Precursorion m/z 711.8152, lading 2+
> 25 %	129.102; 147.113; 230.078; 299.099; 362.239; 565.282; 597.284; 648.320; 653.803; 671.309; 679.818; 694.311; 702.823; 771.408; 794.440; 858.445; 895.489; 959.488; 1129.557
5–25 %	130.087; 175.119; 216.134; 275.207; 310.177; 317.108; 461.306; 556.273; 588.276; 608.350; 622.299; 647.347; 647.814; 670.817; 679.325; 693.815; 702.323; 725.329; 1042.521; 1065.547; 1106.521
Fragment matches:
m/z 147.113: y(1)
m/z 275.207: y(2)
m/z 362.239: y(3)
m/z 461.306: y(4)
m/z 608.350: y(5)
m/z 771.408: y(6)
m/z 858.445: y(7)
m/z 959.488: y(8)
m/z 1106.521: y(9)
m/z 597.284: y(10)^2
m/z 230.078: b(2)
m/z 317.108: b(3)
m/z 129.102: y(1)-H2O
m/z 130.087: y(1)-NH3
m/z 794.440: y(7)-CH4SO
m/z 895.489: y(8)-CH4SO
m/z 1042.521: y(9)-CH4SO
m/z 1129.557: y(10)-CH4SO
m/z 565.282: y(10)-CH4SO^2
m/z 588.276: y(10)-H2O^2
m/z 299.099: b(3)-H2O
m/z 679.818: p-CH4SO^2
m/z 702.823: p-H2O^2
m/z 216.134: int. SK
Putative IDs:
- DNSM[+15.9949]TSYM[+15.9949]VSKK (prob. 0.99)
Modified residues: oxidation on M4 and oxidation on M8
Formula: C57H95N15O23S2
Matched intensity: 72%
Cleavages seen: 10 of 11
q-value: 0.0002
Order taken from the database: D1-N2

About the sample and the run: Digestion was done with trypsin. Fragmentation type: HCD.